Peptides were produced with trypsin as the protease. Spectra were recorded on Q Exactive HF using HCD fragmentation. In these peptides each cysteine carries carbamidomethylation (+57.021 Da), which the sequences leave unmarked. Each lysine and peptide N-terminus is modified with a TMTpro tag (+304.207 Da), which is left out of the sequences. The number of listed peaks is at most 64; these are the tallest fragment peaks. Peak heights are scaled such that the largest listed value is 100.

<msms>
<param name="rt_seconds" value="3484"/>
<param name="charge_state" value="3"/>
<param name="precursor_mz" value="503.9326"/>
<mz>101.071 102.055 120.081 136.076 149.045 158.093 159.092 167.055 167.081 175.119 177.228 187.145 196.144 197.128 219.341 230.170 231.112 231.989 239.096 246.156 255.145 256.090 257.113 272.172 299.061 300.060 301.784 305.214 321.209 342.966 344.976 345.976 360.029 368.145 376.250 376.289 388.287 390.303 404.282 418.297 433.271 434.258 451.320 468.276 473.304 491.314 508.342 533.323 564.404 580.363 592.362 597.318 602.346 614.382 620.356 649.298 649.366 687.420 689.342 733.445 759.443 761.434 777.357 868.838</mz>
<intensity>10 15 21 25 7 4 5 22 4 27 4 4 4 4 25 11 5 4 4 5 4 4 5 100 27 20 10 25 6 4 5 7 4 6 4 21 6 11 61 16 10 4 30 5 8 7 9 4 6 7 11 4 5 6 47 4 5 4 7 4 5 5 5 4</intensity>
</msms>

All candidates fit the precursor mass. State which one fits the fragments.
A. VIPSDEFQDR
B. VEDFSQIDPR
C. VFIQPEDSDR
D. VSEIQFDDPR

VSEIQFDDPR, candidate D.

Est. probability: 99%
Fragment ions:
101.071  imm(Q)
102.055  imm(E)
120.081  imm(F)
158.093  y1-NH3
175.119  y1
255.145  y2-NH3
272.172  y2
305.214  whole tag
376.289  a1
404.282  b1
473.304  b2-H2O
491.314  b2
592.362  a3
602.346  b3-H2O
620.356  b3
649.298  y5
733.445  b4
777.357  y6